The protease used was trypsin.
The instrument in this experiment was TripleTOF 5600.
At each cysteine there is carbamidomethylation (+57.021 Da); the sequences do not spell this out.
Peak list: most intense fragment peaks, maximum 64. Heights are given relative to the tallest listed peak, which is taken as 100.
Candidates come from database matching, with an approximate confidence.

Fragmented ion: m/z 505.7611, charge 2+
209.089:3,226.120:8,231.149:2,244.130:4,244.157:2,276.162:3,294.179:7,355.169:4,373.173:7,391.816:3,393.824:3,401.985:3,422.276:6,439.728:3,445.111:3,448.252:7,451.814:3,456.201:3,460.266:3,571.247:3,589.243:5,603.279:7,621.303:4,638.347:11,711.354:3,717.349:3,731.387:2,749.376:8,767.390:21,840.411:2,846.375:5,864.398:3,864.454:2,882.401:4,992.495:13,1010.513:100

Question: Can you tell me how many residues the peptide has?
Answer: A total of 8 residues.

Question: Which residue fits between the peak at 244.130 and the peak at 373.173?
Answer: Between the peaks lies a gap of 129.043, matching glutamate (E), for which the residue mass is 129.043.

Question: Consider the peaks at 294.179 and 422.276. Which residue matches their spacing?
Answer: It works out to 128.097, which fits lysine (K) (residue mass 128.095).

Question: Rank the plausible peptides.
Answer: DKETDKFK (0.99)

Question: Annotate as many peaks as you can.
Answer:
226.120: b2-18
244.130: b2
294.179: y2
373.173: b3
422.276: y3
439.728: y7-17(2+)
448.252: y7(2+)
456.201: b4-18
571.247: b5-18
589.243: b5
638.347: y5
717.349: b6
749.376: y6-18
767.390: y6
864.398: b7
1010.513: parent

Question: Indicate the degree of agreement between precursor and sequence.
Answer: A theoretical m/z of 505.7613 puts the error at -0.4 ppm.

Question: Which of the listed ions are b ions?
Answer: b2, b3, b5, b6 and b7.

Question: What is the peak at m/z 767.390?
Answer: For m/z 767.390, the assignment is y6: the last 6 residues (ETDKFK), charge 1+.

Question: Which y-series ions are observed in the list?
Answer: y2, y3, y5, y6 and y7.